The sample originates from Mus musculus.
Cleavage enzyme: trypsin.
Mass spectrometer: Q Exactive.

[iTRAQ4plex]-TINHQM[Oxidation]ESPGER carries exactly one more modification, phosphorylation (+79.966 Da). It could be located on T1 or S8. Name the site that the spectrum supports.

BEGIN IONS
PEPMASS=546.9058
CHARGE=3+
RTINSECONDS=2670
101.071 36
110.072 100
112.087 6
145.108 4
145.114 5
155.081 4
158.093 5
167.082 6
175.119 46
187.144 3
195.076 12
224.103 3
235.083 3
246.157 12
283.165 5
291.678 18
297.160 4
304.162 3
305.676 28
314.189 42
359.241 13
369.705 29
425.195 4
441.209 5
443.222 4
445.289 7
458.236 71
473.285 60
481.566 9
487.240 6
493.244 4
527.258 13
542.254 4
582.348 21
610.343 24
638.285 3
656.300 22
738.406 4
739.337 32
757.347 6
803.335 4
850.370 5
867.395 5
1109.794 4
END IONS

Position of the modification: S8. Written out: [iTRAQ4plex]-TINHQM[Oxidation]ES[Phospho]PGER. The fragment evidence, b4^2+ at 305.676, b5^2+ at 369.705 and b3 at 473.285, agrees with S8 but not with T1.

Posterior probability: 0.99
Ion assignments:
mz,ion
175.119,y1
304.162,y2
458.236,y4
246.157,b1
359.241,b2
473.285,b3
610.343,b4
305.676,b4^2+
738.406,b5
369.705,b5^2+
443.222,b6^2+
158.093,y1-NH3
441.209,y4-NH3
527.258,y5-H3PO4
656.300,y6-H3PO4
803.335,y7-H3PO4
297.160,b4-NH3^2+
542.254,b8-H3PO4^2+
445.289,a3
582.348,a4
155.081,int(PG)
101.071,immonium Q
110.072,immonium H
112.087,immonium R-NH3
145.108,cleaved tag